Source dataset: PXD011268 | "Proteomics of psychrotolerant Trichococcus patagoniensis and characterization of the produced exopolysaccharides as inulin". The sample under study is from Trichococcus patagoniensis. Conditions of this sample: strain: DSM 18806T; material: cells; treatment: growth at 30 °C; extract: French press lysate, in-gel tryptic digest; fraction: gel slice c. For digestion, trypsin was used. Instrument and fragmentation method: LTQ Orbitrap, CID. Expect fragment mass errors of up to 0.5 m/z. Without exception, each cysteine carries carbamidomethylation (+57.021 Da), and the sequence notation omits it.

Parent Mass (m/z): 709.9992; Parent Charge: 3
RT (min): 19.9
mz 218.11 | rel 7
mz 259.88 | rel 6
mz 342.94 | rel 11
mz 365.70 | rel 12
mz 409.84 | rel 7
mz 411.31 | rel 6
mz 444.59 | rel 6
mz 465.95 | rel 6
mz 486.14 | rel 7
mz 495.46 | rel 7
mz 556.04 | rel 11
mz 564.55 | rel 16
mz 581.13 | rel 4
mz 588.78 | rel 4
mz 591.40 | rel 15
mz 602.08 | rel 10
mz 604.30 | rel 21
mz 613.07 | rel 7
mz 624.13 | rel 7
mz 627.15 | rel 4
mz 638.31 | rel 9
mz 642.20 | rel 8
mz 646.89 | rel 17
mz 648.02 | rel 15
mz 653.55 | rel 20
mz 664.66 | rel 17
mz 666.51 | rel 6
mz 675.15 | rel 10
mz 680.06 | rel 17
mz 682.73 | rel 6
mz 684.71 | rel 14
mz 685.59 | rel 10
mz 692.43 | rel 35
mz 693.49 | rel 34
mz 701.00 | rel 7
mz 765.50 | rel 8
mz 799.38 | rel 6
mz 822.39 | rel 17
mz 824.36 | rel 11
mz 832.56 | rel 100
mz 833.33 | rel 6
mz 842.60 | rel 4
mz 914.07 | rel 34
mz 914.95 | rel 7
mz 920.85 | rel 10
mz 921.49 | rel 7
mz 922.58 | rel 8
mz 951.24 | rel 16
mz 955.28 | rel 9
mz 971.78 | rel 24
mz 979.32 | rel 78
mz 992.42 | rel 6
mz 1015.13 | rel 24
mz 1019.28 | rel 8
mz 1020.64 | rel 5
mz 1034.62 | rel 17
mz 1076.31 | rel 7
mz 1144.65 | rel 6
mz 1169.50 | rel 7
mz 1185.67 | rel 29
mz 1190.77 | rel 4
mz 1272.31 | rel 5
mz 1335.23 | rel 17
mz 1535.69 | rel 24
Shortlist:
* VAMYGDRPVAM[Oxidation]VGCSTNQR (secure, 98%)
Modified residues: oxidation on M11
Molecular formula: C86H142N28O29S3
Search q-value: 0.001
Peak identities: 259.88 is y4^2, 495.46 is b9^2, 604.30 is b11^2, 653.55 is y17^3 or b12^2, 822.39 is y7, 832.56 is y15^2, 914.07 is y16^2, 921.49 is y8, 979.32 is y17^2, 1015.13 is y18^2